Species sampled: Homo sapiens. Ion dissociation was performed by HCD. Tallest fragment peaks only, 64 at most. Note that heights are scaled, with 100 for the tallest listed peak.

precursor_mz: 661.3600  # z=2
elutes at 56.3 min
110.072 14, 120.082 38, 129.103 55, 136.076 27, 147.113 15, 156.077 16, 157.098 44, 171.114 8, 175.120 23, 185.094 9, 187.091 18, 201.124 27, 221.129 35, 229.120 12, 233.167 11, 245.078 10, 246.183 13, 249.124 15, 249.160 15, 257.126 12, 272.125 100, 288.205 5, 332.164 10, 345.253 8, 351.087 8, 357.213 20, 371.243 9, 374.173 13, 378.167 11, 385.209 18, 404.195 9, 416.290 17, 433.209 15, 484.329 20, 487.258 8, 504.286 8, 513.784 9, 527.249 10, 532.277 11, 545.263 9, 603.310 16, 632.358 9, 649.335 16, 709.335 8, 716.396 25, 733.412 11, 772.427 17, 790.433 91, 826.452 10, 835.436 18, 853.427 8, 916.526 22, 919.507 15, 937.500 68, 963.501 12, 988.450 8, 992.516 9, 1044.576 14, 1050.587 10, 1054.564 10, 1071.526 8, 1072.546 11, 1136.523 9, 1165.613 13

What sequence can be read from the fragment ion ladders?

The neutral mass is 1320.705 Da for the 2+ precursor at m/z 661.3600.

y ladder as read from the C-terminus, with water plus a proton (19.018) as the base:
y1 147.113: +128.095 = K
y2 246.183: +99.070 = V
y3 345.253: +99.070 = V
y4 416.290: +71.037 = A
y6 632.358: +216.068 = possibly D + T, or E + S (order not shown)
y7 733.412: +101.054 = T
y8 790.433: +57.021 = G
y9 937.500: +147.067 = F
y10 1050.587: +113.087 = L/I
y11 1165.613: +115.026 = D
End of the y ladder to MH+: 156.10 = possibly R, or G + V (order not shown)

The b-ion series, read from the N-terminus, with a start of 1.007 (one proton):
b ion 157.098: +156.091 = possibly R, or G + V (order not shown)
b ion 272.125: +115.027 = D
b ion 385.209: +113.084 = L/I
b ion 532.277: +147.068 = F

Putting the steps together: <156.091>DLFGT<216.068>AVVK. This is not a full sequence. Read L as L or I.

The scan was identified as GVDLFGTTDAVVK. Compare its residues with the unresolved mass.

156.091 Da is GV, whose residues add up to 156.090.
216.068 Da is TD, whose residues add up to 216.075.
Its calculated mass is 1320.693 Da, and the precursor gives 1320.705.

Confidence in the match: 0.99
Peaks accounted for:
120.082: immonium F
129.103: a2+
147.113: y1+
157.098: b2+
171.114: int(AV)
201.124: int(DL-CO)
229.120: int(DL)
246.183: y2+
272.125: b3+
345.253: y3+
357.213: a4+
385.209: b4+
416.290: y4+
433.209: int(DLFG)
504.286: a5+
532.277: b5+
632.358: y6+
733.412: y7+
772.427: y8-H2O+
790.433: y8+
937.500: y9+
1050.587: y10+
1165.613: y11+